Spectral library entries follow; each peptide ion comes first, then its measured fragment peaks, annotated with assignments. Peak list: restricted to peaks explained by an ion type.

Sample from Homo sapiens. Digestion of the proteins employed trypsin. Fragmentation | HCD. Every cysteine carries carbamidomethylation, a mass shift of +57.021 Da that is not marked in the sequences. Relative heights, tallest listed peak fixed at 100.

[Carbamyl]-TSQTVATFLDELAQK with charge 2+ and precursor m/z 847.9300
> 120.081 [7] <imm(F)>
> 129.102 [6] <y1-H2O>
> 130.086 [4] <y1-NH3>
> 145.060 [13] <b1>
> 147.112 [6] <y1>
> 201.123 [5] <internal TV>
> 212.102 [6] <internal QT-H2O>
> 214.082 [5] <b2-H2O>
> 216.097 [18] <internal SQ>
> 230.113 [5] <internal QT>
> 257.160 [4] <y2-H2O>
> 258.143 [6] <y2-NH3>
> 275.169 [7] <y2>
> 299.134 [25] <internal SQT-H2O>
> 317.143 [16] <internal SQT>
> 346.206 [29] <y3>
> 358.161 [7] <internal LDE>
> 360.150 [7] <b3>
> 443.186 [100] <b4-H2O>
> 459.288 [22] <y4>
> 461.195 [35] <b4>
> 542.254 [52] <b5-H2O>
> 560.267 [14] <b5>
> 588.332 [6] <y5>
> 703.352 [29] <y6>
> 816.441 [26] <y7>
> 963.509 [27] <y8>
> 1064.561 [42] <y9>
> 1117.573 [5] <y10-H2O>
> 1135.591 [95] <y10>
> 1234.668 [30] <y11>
> 1335.701 [17] <y12>
Estimated confidence: 99%

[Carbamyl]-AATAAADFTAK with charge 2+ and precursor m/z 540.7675
> 120.080 [8] <imm(F)>
> 129.102 [9] <y1-H2O>
> 130.086 [6] <y1-NH3>
> 143.081 [10] <internal AA>
> 145.097 [17] <internal AT-CO>
> 147.112 [10] <y1>
> 155.081 [10] <internal AT-H2O>
> 158.092 [6] <a2>
> 173.091 [16] <internal AT>
> 186.087 [41] <b2>
> 218.149 [15] <y2>
> 226.118 [21] <internal ATA-H2O>
> 244.128 [10] <internal ATA>
> 258.107 [7] <internal AAD>
> 259.138 [5] <a3>
> 269.123 [65] <b3-H2O>
> 287.134 [16] <b3>
> 315.164 [3] <internal ATAA>
> 319.196 [19] <y3>
> 329.145 [4] <internal AAAD>
> 340.160 [35] <b4-H2O>
> 358.171 [10] <b4>
> 405.174 [3] <internal AADF>
> 429.206 [5] <b5>
> 435.185 [5] <internal ADFT>
> 439.223 [7] <y9-H2O++>
> 466.264 [30] <y4>
> 474.741 [14] <y10-H2O++>
> 581.291 [20] <y5>
> 652.327 [50] <y6>
> 705.350 [4] <y7-H2O>
> 723.363 [100] <y7>
> 794.400 [58] <y8>
> 895.448 [24] <y9>
> 948.468 [3] <y10-H2O>
> 966.487 [10] <y10>
Estimated confidence: 99%

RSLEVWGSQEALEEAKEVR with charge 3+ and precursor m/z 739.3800
> 159.092 [20] <imm(W)>
> 173.130 [10] <internal SL-CO>
> 175.120 [25] <y1>
> 201.124 [25] <internal SL>
> 274.189 [61] <y2>
> 330.166 [18] <internal SLE>
> 403.233 [21] <y3>
> 430.728 [17] <y7++>
> 486.267 [32] <b4>
> 522.794 [23] <y9++>
> 531.329 [24] <y4>
> 585.339 [73] <b5>
> 586.791 [45] <b10++>
> 602.364 [45] <y5>
> 622.309 [24] <b11++>
> 694.856 [11] <y12++>
> 731.411 [61] <y6>
> 733.384 [20] <p-H2O+++>
> 733.711 [35] <p-NH3+++>
> 743.419 [10] <a6>
> 771.418 [52] <b6>
> 816.405 [13] <y14++>
> 828.442 [41] <b7>
> 842.437 [11] <y7-H2O>
> 843.430 [14] <y7-NH3>
> 860.451 [100] <y7>
> 887.471 [12] <a8>
> 897.451 [11] <b8-H2O>
> 915.474 [31] <b8>
> 971.984 [20] <b17++>
> 972.484 [31] <b17++ 13C>
> 973.536 [75] <y8>
> 1043.524 [20] <b9>
> 1044.561 [68] <y9>
> 1144.582 [10] <a10>
> 1172.573 [30] <b10>
> 1173.605 [45] <y10>
> 1215.619 [16] <a11>
> 1243.619 [43] <b11>
> 1356.689 [11] <b12>
Estimated confidence: 90%

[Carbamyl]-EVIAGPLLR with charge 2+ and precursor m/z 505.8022
> 145.060 [18] <a1>
> 173.055 [75] <b1>
> 175.118 [20] <y1>
> 183.148 [4] <internal PL-CO>
> 185.164 [8] <internal VI-CO>
> 211.143 [3] <internal PL>
> 213.159 [3] <internal VI>
> 226.117 [3] <internal AGP>
> 244.128 [9] <a2>
> 271.175 [4] <y2-NH3>
> 272.123 [59] <b2>
> 288.202 [20] <y2>
> 339.201 [3] <internal IAGP>
> 357.211 [3] <a3>
> 385.206 [14] <b3>
> 498.337 [12] <y4>
> 538.333 [5] <y5-NH3>
> 555.359 [67] <y5>
> 609.374 [4] <y6-NH3>
> 626.395 [100] <y6>
> 739.479 [49] <y7>
> 838.546 [14] <y8>
Estimated confidence: 99%

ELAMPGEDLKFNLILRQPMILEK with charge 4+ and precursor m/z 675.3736
> 120.081 [3] <imm(F)>
> 127.087 [5] <internal PG-CO>
> 129.103 [5] <y1-H2O>
> 130.069 [3] <y2-NH3++>
> 130.087 [3] <y1-NH3>
> 147.113 [5] <y1>
> 155.082 [2] <internal PG>
> 175.090 [14] <internal AM-CO>
> 203.085 [18] <internal AM>
> 215.139 [23] <a2>
> 225.123 [5] <b2-H2O>
> 243.134 [7] <b2>
> 258.146 [4] <y2-H2O>
> 276.155 [3] <y2>
> 284.124 [4] <internal PGE>
> 296.161 [44] <b3-H2O>
> 314.171 [8] <b3>
> 389.240 [4] <y3>
> 399.152 [11] <internal PGED>
> 427.200 [5] <b4-H2O>
> 512.237 [3] <internal PGEDL>
> 619.378 [2] <y15+++>
> 640.331 [3] <internal PGEDLK>
> 719.743 [6] <y18+++>
> 730.417 [3] <y6>
> 752.093 [100] <y19+++>
> 795.772 [5] <y20+++>
> 796.109 [8] <y20+++ 13C>
> 807.976 [6] <y13++>
> 819.455 [6] <y21+++>
> 872.020 [4] <y14++>
> 928.566 [4] <y15++>
> 986.073 [2] <y16++>
Estimated confidence: 99%